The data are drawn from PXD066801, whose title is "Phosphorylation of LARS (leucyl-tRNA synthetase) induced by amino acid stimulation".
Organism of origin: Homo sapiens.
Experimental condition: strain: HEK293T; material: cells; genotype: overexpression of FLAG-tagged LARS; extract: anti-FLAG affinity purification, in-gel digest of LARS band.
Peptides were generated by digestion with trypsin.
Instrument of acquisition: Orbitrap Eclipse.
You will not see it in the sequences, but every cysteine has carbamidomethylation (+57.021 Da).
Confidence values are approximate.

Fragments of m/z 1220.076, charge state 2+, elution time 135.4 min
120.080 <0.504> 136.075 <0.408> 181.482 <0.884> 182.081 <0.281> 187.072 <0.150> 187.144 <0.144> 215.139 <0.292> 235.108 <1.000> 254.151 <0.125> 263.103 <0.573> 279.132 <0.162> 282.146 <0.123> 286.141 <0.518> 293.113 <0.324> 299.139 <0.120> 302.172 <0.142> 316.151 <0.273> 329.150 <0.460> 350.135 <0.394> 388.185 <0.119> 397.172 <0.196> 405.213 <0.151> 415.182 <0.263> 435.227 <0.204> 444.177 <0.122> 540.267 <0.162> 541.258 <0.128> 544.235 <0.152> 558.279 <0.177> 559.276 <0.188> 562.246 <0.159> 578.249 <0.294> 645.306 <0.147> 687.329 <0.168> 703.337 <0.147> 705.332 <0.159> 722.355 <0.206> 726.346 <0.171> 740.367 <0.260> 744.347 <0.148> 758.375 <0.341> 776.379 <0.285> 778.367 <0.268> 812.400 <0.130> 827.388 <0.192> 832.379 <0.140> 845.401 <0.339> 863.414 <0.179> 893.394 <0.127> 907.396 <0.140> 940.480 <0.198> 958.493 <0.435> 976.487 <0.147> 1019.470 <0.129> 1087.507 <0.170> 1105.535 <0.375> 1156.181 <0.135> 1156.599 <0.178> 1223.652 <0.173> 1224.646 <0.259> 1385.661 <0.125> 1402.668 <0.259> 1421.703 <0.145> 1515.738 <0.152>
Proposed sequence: TLSSSTQASIEIDSLYEGIDFY [firm, 99%]
Chemical formula: C108H163N23O41; Monoisotopic mass: 2438.1377 Da; Explained intensity: 45%; Observed mass: 2438.137 Da; Termini: one end was not made by the enzyme
Peaks accounted for: 120.08 (F immonium), 136.08 (Y immonium), 182.08 (y1), 187.14 (a2), 215.14 (b2), 286.14 (internal-GID), 302.17 (b3), 316.15 (internal-IDS), 329.15 (y2), 350.14 (internal-YEG), 388.19 (internal-STQA), 415.18 (internal-EGID), 444.18 (y3), 559.28 (b6-H2O), 687.33 (b7-H2O), 705.33 (b7), 758.38 (b8-H2O), 776.38 (b8), 845.40 (b9-H2O), 863.41 (b9), 958.49 (b10-H2O), 976.49 (b10), 1019.47 (y8), 1105.54 (b11), 1402.67 (b14-H2O), 1515.74 (b15-H2O)